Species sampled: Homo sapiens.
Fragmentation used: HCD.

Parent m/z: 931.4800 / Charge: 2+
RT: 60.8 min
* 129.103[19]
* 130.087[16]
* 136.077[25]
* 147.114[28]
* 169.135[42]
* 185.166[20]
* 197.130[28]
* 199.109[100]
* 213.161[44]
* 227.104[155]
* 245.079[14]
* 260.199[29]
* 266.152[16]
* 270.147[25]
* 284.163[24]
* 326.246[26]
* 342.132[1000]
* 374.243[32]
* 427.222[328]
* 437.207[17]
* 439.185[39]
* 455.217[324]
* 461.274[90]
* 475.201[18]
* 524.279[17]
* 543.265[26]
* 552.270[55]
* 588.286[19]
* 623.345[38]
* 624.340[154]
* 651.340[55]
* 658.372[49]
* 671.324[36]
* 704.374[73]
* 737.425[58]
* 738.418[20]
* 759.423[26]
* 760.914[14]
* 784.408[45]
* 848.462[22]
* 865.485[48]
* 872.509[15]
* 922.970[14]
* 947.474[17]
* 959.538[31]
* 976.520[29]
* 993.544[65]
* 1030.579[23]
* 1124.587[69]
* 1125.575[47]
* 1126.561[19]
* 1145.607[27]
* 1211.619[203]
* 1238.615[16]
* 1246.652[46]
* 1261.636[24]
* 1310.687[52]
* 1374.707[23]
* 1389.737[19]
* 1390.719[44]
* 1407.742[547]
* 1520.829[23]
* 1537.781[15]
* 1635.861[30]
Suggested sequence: PEDLPVSMQQIYSNLK
Probability: 99%
Modifications: none | Elemental formula: C82H132N20O27S | Theoretical neutral mass: 1860.9292 Da | Source protein: Interleukin-20 receptor subunit alpha (IL20RA, Q9UHF4) | Protein positions: 165-180 | Species: Homo sapiens | Measured neutral mass: 1860.945 Da | Residues whose order the peaks leave open: P1-E2
Marked peaks: y1 at 147.114, y2 at 260.199, y3 at 374.243, y4 at 461.274, y5 at 624.340, y6 at 737.425, y7 at 865.485, y8 at 993.544, y9 at 1124.587, y10 at 1211.619, y11 at 1310.687, y12 at 1407.742, y12^2 at 704.374, y13 at 1520.829, y13^2 at 760.914, y14 at 1635.861, b2 at 227.104, b3 at 342.132, b4 at 455.217, b5 at 552.270, b6 at 651.340, b11 at 1238.615, y1-H2O at 129.103, y1-NH3 at 130.087, y7-NH3 at 848.462, y8-NH3 at 976.520, y12-H2O at 1389.737, y12-NH3 at 1390.719, b4-H2O at 437.207, a2 at 199.109, a4 at 427.222, a5 at 524.279, a6 at 623.345, precursor-NH3^2 at 922.970, internal-PV-CO at 169.135, internal-PV at 197.130, internal-ED at 245.079, internal-PVS-H2O at 266.152, internal-PVS at 284.163, internal-SMQQ at 475.201, internal-PVSMQ at 543.265, internal-PVSMQQ at 671.324, imm. Y at 136.077